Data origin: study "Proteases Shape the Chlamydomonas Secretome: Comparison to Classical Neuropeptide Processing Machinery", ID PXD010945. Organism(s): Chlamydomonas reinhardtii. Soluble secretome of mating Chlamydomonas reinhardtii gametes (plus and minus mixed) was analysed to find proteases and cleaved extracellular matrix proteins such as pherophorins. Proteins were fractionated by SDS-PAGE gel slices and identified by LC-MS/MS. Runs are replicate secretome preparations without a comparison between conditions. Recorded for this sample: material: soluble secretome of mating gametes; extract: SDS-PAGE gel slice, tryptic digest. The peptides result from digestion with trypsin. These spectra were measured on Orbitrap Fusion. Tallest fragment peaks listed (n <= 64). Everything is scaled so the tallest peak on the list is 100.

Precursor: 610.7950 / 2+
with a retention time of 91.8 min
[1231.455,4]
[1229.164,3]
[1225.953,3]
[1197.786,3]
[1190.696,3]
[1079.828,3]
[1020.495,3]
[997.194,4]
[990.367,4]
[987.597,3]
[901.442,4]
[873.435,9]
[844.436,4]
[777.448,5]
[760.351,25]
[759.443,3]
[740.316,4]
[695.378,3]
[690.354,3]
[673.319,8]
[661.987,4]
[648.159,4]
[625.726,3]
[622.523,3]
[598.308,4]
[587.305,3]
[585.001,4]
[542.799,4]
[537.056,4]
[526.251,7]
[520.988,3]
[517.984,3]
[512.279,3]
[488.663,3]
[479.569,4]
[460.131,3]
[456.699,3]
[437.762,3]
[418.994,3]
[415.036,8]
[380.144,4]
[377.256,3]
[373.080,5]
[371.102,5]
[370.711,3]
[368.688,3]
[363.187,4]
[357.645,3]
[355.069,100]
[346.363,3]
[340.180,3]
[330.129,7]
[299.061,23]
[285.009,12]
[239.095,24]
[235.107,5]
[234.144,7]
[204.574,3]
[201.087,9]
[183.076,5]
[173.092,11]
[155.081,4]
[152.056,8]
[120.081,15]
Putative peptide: EAFLSFYESK
Estimated confidence: very high, 99%
Modifications: none; Monoisotopic mass: 1219.5761 Da; Precursor mass error: -0.5 ppm; Share of listed intensity explained: 24%; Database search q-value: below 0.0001; Protein: Alanine--tRNA ligase (CHLRE_08g368900v5, A0A2K3DH31); Organism: Chlamydomonas reinhardtii; Precursor neutral mass: 1219.575 Da; Order not fixed by the main ion series: E1-A2, S9-K10
Marked peaks: Imm-F at 120.081, a2 at 173.092, b2-H2O at 183.076, b2 at 201.087, y2 at 234.144, y3 at 363.187, internal YES at 380.144, y4 at 526.251, y5 at 673.319, y6 at 760.351, y7 at 873.435, y8 at 1020.495